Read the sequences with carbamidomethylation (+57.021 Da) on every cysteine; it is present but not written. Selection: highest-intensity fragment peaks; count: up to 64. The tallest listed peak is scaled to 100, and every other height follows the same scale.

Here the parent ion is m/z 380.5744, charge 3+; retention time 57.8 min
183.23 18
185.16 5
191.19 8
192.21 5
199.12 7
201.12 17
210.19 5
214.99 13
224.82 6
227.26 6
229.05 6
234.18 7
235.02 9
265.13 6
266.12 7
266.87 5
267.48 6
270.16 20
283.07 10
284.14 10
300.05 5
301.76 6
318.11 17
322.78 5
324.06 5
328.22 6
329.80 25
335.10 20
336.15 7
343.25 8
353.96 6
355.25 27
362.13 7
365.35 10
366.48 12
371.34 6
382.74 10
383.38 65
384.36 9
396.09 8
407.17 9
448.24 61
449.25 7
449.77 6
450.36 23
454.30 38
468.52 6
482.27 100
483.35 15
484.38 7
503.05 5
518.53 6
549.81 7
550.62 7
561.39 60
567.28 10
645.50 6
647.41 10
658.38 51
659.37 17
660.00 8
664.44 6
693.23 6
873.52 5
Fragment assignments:
m/z 482.27: b4
m/z 383.38: b3
m/z 448.24: y3
m/z 561.39: y4
m/z 658.38: y5
m/z 355.25: a3
m/z 329.80: y5++
m/z 270.16: b2
m/z 335.10: y2
m/z 659.37: y5 M+1
m/z 318.11: y2-NH3
m/z 365.35: b3-H2O
m/z 384.36: b3 M+1
m/z 449.25: y3 M+1
Plausible peptides: {"RLIVPLLCR": "99%"}
Elemental formula: C51H94N16O11S
Matched intensity: 53%
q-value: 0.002
Protein's organism: Mus musculus
Observed mass: 1138.701 Da

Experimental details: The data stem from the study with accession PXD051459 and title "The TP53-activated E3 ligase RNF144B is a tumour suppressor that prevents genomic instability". Sample: Mus musculus. The enzyme used for digestion was trypsin. Instrument: Orbitrap Eclipse (fragmentation by HCD). MS2 resolution: low (0.5 m/z tolerance).